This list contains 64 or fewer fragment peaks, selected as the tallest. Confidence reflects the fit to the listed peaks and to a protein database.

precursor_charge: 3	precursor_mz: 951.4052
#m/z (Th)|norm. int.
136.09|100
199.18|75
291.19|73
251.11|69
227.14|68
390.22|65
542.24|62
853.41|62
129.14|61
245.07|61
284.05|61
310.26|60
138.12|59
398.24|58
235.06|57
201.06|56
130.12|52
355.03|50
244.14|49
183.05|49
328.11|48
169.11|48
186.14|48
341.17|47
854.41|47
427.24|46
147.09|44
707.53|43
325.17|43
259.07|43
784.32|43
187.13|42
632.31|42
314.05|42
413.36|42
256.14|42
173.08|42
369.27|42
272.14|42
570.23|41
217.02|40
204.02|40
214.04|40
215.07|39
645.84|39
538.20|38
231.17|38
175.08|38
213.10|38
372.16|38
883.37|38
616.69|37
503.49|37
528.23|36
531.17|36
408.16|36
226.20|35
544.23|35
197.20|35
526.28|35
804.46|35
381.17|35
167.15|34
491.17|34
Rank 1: unidentified

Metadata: Sample organism: Mus musculus. Instrument of acquisition: Orbitrap Fusion Lumos. MS2 resolution: low (0.5 m/z tolerance).